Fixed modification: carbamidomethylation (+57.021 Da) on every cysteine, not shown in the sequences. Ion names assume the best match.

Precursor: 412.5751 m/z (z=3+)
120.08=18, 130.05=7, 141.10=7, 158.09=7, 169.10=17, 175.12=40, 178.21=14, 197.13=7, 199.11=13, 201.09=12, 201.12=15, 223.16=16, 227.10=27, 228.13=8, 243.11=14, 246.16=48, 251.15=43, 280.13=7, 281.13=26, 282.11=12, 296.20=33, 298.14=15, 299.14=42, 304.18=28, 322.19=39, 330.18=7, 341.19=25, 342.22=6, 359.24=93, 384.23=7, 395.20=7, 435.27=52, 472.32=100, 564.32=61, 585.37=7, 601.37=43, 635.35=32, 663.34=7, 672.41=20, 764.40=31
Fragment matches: y4 472.32 | y3 359.24 | b5 564.32 | b4 435.27 | y2 246.16 | y5 601.37 | b2 251.15 | y1 175.12 | b3 322.19 | b6 635.35 | b7 764.40 | b3-H2O 304.18 | y6 672.41 | a2 223.16 | internal-EA 201.09 | y1-NH3 158.09 | y3-NH3 342.22
Proposed sequence: HLALEAELLAR (0.99)
Theoretical neutral mass: 1234.7034 Da
Matched intensity: 66%
From protein: Spectrin beta chain, non-erythrocytic 1 isoform X1 (LOC113507246, A0A7E5WZP3)
Location: 3054-3064
Protein's organism: Trichoplusia ni
Precursor neutral mass: 1234.703 Da
Order taken from the database: H1-L2

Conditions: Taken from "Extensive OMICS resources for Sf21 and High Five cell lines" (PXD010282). Species listed for the study: Spodoptera frugiperda and Trichoplusia ni. Recorded for this sample: strain: High Five; material: cells; extract: tryptic peptides, high pH reversed-phase prefractionated; method: MaxQuant Andromeda peak list, HCD FTMS. Proteins were digested with trypsin. Fragment m/z values are singly charged equivalents where a charge could be assigned, and as recorded otherwise.